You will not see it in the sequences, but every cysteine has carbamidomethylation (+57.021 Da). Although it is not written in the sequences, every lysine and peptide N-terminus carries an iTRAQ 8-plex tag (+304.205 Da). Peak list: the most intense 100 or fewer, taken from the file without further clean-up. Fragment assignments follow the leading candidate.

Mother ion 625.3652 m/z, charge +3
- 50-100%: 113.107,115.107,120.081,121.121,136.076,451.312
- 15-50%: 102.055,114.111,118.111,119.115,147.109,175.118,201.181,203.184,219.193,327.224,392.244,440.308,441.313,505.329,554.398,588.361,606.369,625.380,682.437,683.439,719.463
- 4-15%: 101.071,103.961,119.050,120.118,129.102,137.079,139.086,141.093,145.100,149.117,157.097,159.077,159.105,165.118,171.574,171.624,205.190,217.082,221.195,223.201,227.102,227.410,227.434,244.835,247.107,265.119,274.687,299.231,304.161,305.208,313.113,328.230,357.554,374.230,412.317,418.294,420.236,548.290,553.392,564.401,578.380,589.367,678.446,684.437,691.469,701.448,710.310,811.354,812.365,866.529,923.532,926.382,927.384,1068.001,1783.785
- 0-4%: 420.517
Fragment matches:
- 451.312: y1
- 564.401: y2
- 678.446: y3
- 392.244: b1
- 505.329: b2
- 606.369: b3
- 719.463: b4
- 866.529: b5
- 923.532: b6
- 588.361: b3-H2O
- 701.448: b4-H2O
- 578.380: a3
- 691.469: a4
- 113.107: tag reporter
- 114.111: tag reporter
- 115.107: tag reporter
- 118.111: tag reporter
- 119.115: tag reporter
- 120.118: tag reporter
- 121.121: tag reporter
- 589.367: b3-H2O 13C
Sequence: SLTIFGTGDNLK
Assignment confidence: confident, 99%
Formula: C70[13C]14H140N20[15N]2O25; Share of listed intensity explained: 42%; Bond coverage: 9 of 11; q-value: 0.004

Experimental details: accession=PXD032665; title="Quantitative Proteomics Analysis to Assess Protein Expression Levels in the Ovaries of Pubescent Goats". Species sampled: Capra hircus. Proteins were subjected to digestion with trypsin. Acquisition was done on Q Exactive HF.